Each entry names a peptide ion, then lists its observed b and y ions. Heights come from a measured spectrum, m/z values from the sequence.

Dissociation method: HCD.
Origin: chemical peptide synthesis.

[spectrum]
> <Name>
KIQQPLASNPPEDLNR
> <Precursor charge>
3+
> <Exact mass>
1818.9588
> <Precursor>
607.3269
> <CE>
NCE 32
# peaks
420.714 / 1000 "y7++"
743.368 / 863 "y6+"
840.421 / 574 "y7+"
498.303 / 267 "b4+"
980.552 / 209 "b9+"
372.188 / 201 "y6++"
779.477 / 127 "b7+"
708.440 / 126 "b6+"
402.246 / 118 "y3+"
646.315 / 117 "y5+"
866.509 / 101 "b8+"
517.273 / 98 "y4+"
298.182 / 72 "b5++"
175.119 / 48 "y1+"
595.356 / 48 "b5+"
370.245 / 44 "b3+"
954.464 / 42 "y8+"
1041.496 / 36 "y9+"
354.724 / 35 "b6++"
390.242 / 31 "b7++"
1112.533 / 30 "y10+"
289.162 / 18 "y2+"
539.306 / 15 "b10++"
249.655 / 13 "b4++"
613.312 / 11 "y11++"
661.839 / 9 "y12++"

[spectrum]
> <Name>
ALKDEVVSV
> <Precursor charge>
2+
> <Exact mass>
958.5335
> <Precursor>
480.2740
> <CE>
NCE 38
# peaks
205.118 / 1000 "y2+"
118.086 / 500 "y1+"
656.361 / 322 "b6+"
557.293 / 252 "b5+"
428.250 / 147 "b4+"
185.128 / 58 "b2+"
755.430 / 52 "b7+"
313.223 / 31 "b3+"
775.420 / 16 "y7+"
304.187 / 14 "y3+"
842.462 / 8 "b8+"

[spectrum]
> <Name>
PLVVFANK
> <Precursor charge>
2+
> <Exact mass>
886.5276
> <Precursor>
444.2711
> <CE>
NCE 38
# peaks
211.144 / 1000 "b2+"
261.156 / 596 "y2+"
479.261 / 574 "y4+"
332.193 / 497 "y3+"
310.213 / 364 "b3+"
147.113 / 362 "y1+"
578.330 / 309 "y5+"
677.398 / 288 "y6+"
790.482 / 133 "y7+"
409.281 / 118 "b4+"
240.134 / 34 "y4++"
556.349 / 25 "b5+"

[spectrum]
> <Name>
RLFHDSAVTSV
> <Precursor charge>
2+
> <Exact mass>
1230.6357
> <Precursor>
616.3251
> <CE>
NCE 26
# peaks
463.746 / 1000 "b8++"
926.484 / 998 "b8+"
414.212 / 950 "b7++"
514.270 / 950 "b9++"
205.118 / 428 "y2+"
306.166 / 392 "y3+"
827.416 / 385 "b7+"
557.786 / 373 "b10++"
1027.532 / 263 "b9+"
378.693 / 193 "b6++"
669.347 / 146 "b5+"
554.320 / 114 "b4+"
756.379 / 76 "b6+"
417.261 / 61 "b3+"
118.086 / 49 "y1+"
815.389 / 42 "y8+"
1114.564 / 38 "b10+"
335.177 / 34 "b5++"
270.192 / 18 "b2+"
563.304 / 17 "y6+"
962.458 / 13 "y9+"
476.271 / 12 "y5+"

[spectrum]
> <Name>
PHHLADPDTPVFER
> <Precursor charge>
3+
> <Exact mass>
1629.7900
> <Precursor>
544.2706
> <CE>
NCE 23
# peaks
324.179 / 1000 "y5++"
647.351 / 901 "y5+"
492.730 / 736 "b9++"
442.206 / 488 "b8++"
480.743 / 488 "y8++"
671.326 / 465 "b6+"
336.167 / 422 "b6++"
374.703 / 213 "y6++"
451.230 / 182 "y3+"
550.298 / 150 "y4+"
748.399 / 150 "y6+"
984.453 / 141 "b9+"
883.406 / 117 "b8+"
556.299 / 94 "b5+"
960.479 / 89 "y8+"
235.119 / 82 "b2+"
541.257 / 76 "b10++"
372.178 / 58 "b3+"
485.262 / 53 "b4+"
175.119 / 47 "y1+"
863.426 / 46 "y7+"
278.653 / 40 "b5++"
384.693 / 39 "b7++"
590.791 / 32 "b11++"
698.846 / 28 "y12++"
304.162 / 23 "y2+"
243.135 / 16 "b4++"
664.325 / 15 "b12++"
767.376 / 13 "y13++"
630.317 / 12 "y11++"

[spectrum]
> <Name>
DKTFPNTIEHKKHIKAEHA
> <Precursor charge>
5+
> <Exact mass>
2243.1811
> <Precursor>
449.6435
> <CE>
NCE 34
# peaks
492.245 / 1000 "b4+"
244.129 / 552 "b2+"
555.289 / 550 "y5+"
227.114 / 550 "y2+"
514.623 / 528 "y13+++"
345.177 / 455 "b3+"
664.365 / 446 "y11++"
403.219 / 423 "y7++"
531.314 / 407 "y9++"
599.844 / 402 "y10++"
400.232 / 364 "y10+++"
427.194 / 300 "y4+"
552.637 / 280 "y14+++"
480.941 / 268 "y12+++"
443.246 / 245 "y11+++"
720.907 / 229 "y12++"
805.432 / 223 "y7+"
668.373 / 222 "y6+"
526.279 / 221 "b13+++"
467.267 / 217 "y8++"
356.156 / 141 "y3+"
334.690 / 139 "y6++"
584.988 / 122 "y15+++"
933.526 / 92 "y8+"
589.298 / 86 "b5+"
771.431 / 62 "y13++"
828.452 / 52 "y14++"
278.148 / 47 "y5++"
703.341 / 46 "b6+"
173.092 / 30 "b3++"
1061.621 / 29 "y9+"
352.174 / 28 "b6++"